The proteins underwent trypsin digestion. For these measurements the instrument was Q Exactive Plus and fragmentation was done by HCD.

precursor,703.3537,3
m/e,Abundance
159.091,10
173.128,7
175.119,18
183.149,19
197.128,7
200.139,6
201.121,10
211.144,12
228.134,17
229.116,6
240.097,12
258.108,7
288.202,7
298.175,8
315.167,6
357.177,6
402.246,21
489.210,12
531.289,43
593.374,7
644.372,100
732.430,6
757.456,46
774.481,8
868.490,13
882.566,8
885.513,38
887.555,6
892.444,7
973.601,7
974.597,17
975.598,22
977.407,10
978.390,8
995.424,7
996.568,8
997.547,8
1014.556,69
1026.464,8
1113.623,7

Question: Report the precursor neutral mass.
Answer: That works out to 2107.039 Da: (m/z − 1.00728) × 3.

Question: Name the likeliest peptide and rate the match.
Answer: INSC(+57.02)FSANTVEQIIENLR - almost certain, 99%

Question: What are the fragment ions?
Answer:
- y5, 644.372
- y8, 1014.556
- y6, 757.456
- y4, 531.289
- y7, 885.513
- y3, 402.246
- y1, 175.119
- b2, 228.134
- y7-NH3, 868.490
- internal EQ-H2O, 240.097
- b9-H2O, 977.407
- internal TV, 201.121
- b9-NH3, 978.390
- internal TV-CO, 173.128
- y9, 1113.623
- b9, 995.424
- internal EQ, 258.108
- y2, 288.202
- internal VEQ, 357.177
- b3, 315.167
- internal VE, 229.116
- a2, 200.139

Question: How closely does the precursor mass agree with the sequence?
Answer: Against the calculated m/z of 703.3529, the error is +1.2 ppm.

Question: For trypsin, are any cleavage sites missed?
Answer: Missed sites: 0.

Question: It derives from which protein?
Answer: 3-hydroxyisobutyryl-CoA hydrolase, mitochondrial (Hibch, Q8QZS1), residues 267 to 284.